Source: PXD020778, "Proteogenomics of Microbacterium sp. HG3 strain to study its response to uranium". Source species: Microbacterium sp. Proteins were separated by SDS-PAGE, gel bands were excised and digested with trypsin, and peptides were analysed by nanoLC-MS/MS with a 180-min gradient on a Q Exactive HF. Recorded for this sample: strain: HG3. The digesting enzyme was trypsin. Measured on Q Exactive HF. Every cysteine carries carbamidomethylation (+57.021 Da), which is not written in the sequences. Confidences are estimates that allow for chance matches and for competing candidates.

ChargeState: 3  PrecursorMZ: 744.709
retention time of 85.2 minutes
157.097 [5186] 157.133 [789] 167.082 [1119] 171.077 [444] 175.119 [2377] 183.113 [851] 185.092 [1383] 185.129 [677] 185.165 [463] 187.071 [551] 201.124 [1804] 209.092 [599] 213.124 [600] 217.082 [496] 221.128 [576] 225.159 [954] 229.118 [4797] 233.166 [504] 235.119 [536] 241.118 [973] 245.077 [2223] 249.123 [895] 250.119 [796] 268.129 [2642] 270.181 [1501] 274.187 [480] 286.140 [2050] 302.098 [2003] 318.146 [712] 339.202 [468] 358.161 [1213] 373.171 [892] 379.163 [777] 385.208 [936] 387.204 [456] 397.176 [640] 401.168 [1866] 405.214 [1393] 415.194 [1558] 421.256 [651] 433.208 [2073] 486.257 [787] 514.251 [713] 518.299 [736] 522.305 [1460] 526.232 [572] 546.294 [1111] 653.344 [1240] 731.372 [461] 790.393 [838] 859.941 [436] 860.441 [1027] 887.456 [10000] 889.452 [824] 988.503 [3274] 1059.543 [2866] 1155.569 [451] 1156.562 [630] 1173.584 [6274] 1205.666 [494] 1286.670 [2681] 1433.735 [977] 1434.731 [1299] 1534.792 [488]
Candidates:
#1 GVLDEPSTFINATPHMTFVR, probability 99%
Formula: C100H154N26O30S
Monoisotopic mass: 2231.1045 Da
Share of listed intensity explained: 74%
Cleavages seen: 16 of 19
From protein: Probable malate:quinone oxidoreductase (mqo, A0A2T7W5Q0)
Observed mass: 2231.105 Da
Fragment assignments:
| m/z | ion |
|---|---|
| 175.119 | y1 |
| 274.187 | y2 |
| 421.256 | y3 |
| 522.305 | y4 |
| 653.344 | y5 |
| 887.456 | y7 |
| 988.503 | y8 |
| 1286.670 | y11 |
| 1433.735 | y12 |
| 1534.792 | y13 |
| 859.941 | y15^2 |
| 157.097 | b2 |
| 270.181 | b3 |
| 385.208 | b4 |
| 514.251 | b5 |
| 1059.543 | b10 |
| 1173.584 | b11 |
| 1155.569 | b11-18 |
| 1156.562 | b11-17 |
| 486.257 | a5 |
| 167.082 | PS-18 internal |
| 185.092 | PS internal |
| 201.124 | LD-28 internal |
| 217.082 | DE-28 internal |
| 221.128 | TF-28 internal |
| 229.118 | LD internal |
| 235.119 | PH internal |
| 245.077 | DE internal |
| 249.123 | TF internal |
| 268.129 | PST-18 internal |
| 286.140 | PST internal |
| 358.161 | LDE internal |
| 433.208 | PSTF internal |
| 546.294 | PSTFI internal |
| 1434.731 | y12 iso1 |